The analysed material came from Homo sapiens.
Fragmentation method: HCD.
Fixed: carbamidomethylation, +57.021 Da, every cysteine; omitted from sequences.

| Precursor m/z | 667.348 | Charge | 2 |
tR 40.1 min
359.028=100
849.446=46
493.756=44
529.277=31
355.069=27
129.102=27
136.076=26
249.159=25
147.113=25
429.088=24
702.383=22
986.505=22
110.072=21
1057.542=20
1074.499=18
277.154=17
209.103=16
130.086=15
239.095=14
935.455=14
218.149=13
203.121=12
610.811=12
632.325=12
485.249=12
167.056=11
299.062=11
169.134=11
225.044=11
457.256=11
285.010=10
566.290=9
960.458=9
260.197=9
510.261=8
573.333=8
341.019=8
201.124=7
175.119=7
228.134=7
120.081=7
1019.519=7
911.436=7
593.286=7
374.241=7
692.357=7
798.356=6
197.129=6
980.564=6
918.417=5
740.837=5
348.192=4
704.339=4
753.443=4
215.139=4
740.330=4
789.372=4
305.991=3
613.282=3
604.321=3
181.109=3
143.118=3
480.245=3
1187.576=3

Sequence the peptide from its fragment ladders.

Precursor m/z 667.348, charge 2+, neutral mass 1332.681 Da.

y-ion ladder, read starting at the C-terminus, from H2O plus a proton (19.018):
y1 147.113: +128.095 = K
y2 260.197: +113.084 = L/I
y3 374.241: +114.044 = N
y5 573.333: +199.092 = a mass that would fit A + Q
y6 702.383: +129.050 = E
y7 849.446: +147.063 = F
y8 986.505: +137.059 = H
y9 1057.542: +71.037 = A
Final y -> MH+: 276.15 = a mass that would fit L/I + Y

The b ions, taken from the N-terminus, build up from a proton (1.007):
b2 277.154: +276.147 = a mass that would fit L/I + Y
b3 348.192: +71.038 = A
b4 485.249: +137.057 = H
b5 632.325: +147.076 = F
b ion 960.458: +328.133 = an unresolved gap
b ion 1074.499: +114.041 = N
b ion 1187.576: +113.077 = L/I
MH+ minus water minus the last b ion: 128.10 = K

From these steps alone: [276.147 Da]AHFE[199.092 Da]NLK. Mass does not tell L from I, so L stands for either.

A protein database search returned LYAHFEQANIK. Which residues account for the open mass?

276.147 = LY (calculated 276.147)
199.092 = QA (calculated 199.096)
Whole peptide: calculated 1332.683 Da, measured 1332.681.

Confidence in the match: 99%
Identified fragments:
* 147.113 = y1
* 260.197 = y2
* 374.241 = y3
* 573.333 = y5
* 702.383 = y6
* 849.446 = y7
* 986.505 = y8
* 493.756 = y8^2+
* 1057.542 = y9
* 529.277 = y9^2+
* 610.811 = y10^2+
* 277.154 = b2
* 348.192 = b3
* 485.249 = b4
* 632.325 = b5
* 960.458 = b8
* 1074.499 = b9
* 1187.576 = b10
* 129.102 = y1-H2O
* 130.086 = y1-NH3
* 249.159 = a2
* 457.256 = a4
* 604.321 = a5
* 181.109 = int(AH-CO)
* 209.103 = int(AH)
* 228.134 = int(NI)
* 110.072 = immonium H
* 120.081 = immonium F
* 136.076 = immonium Y